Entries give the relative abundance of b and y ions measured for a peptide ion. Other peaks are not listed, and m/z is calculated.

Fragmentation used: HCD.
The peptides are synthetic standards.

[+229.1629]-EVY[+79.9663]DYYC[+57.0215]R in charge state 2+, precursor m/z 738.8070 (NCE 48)
<pre>
Mz = 175.119, y = 84, annotation = y1
Mz = 335.150, y = 28, annotation = y2
Mz = 359.213, y = 100, annotation = b1
Mz = 458.281, y = 50, annotation = b2
Mz = 498.213, y = 14, annotation = y3
Mz = 661.276, y = 62, annotation = y4
Mz = 701.311, y = 16, annotation = b3
Mz = 776.303, y = 5, annotation = y5
Mz = 816.338, y = 70, annotation = b4
Mz = 979.401, y = 5, annotation = b5
Mz = 1118.401, y = 2, annotation = y7
</pre>

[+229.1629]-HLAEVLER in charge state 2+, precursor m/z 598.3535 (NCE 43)
<pre>
Mz = 175.119, y = 100, annotation = y1
Mz = 304.162, y = 8, annotation = y2
Mz = 340.700, y = 30, annotation = b4++
Mz = 367.229, y = 67, annotation = b1
Mz = 390.234, y = 5, annotation = b5++
Mz = 417.246, y = 9, annotation = y3
Mz = 480.313, y = 29, annotation = b2
Mz = 516.314, y = 28, annotation = y4
Mz = 551.350, y = 24, annotation = b3
Mz = 645.357, y = 5, annotation = y5
Mz = 680.393, y = 62, annotation = b4
Mz = 716.394, y = 18, annotation = y6
Mz = 779.461, y = 19, annotation = b5
Mz = 829.478, y = 21, annotation = y7
Mz = 892.545, y = 3, annotation = b6
</pre>

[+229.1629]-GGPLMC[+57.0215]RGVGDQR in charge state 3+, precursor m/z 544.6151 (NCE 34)
<pre>
Mz = 175.119, y = 6, annotation = y1
Mz = 303.178, y = 71, annotation = y2
Mz = 344.213, y = 5, annotation = b2
Mz = 475.226, y = 2, annotation = y4
Mz = 501.265, y = 5, annotation = b7++
Mz = 554.350, y = 8, annotation = b4
Mz = 579.310, y = 2, annotation = b9++
Mz = 607.820, y = 1, annotation = b10++
Mz = 631.316, y = 4, annotation = y6
Mz = 665.334, y = 100, annotation = b11++
Mz = 685.390, y = 4, annotation = b5
Mz = 729.363, y = 2, annotation = b12++
</pre>